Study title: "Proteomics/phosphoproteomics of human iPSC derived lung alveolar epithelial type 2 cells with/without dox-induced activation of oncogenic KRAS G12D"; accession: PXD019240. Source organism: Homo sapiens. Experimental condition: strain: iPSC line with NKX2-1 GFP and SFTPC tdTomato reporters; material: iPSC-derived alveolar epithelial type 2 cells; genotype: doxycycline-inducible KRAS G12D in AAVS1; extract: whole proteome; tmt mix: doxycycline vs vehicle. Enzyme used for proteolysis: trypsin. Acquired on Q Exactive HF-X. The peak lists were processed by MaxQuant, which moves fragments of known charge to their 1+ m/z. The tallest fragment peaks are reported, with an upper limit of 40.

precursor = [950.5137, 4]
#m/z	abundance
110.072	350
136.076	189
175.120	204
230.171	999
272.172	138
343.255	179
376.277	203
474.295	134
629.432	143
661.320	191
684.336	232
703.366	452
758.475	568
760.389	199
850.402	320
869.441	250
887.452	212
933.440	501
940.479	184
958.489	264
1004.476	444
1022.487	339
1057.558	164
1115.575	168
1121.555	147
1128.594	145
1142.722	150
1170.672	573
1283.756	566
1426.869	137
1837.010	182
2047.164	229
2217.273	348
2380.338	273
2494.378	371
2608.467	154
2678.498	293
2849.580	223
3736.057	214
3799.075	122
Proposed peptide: (tmt)-LMNDM(ox)TAVALNYGIYK(tmt)QDLPSLDEK(tmt)PR (0.99)
Mods: a TMT 6/10/11-plex tag on the N-terminus, oxidation on M5, a TMT 6/10/11-plex tag on K16 and a TMT 6/10/11-plex tag on K25
Formula: C160[13C]12H279N38[15N]3O50S2
Theoretical neutral mass: 3798.0305 Da
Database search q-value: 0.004
From protein: Heat shock protein 105 kDa (HSPH1, Q92598)
Measured neutral mass: 3798.026 Da
Residues whose order the peaks leave open: N3-D4, T6-A7, A9-L10, G13-I14, Y15-D18, P20-D23
Matched peaks:
y1 175.120
y2 272.172
y3 629.432
y4 758.475
y8 1170.672
y9 1283.756
y13 2047.164
y15 2217.273
y16 2380.338
y17 2494.378
y19 2678.498
b1 343.255
b2 474.295
b4 703.366
b5 850.402
b7 1022.487
b8 1121.555
b6-CH4SO 887.452
b6-H2O 933.440
b7-CH4SO 958.489
b7-H2O 1004.476
b8-CH4SO 1057.558
b16-NH3²⁺ 1128.594
Imm-Y 136.076
whole tag 230.171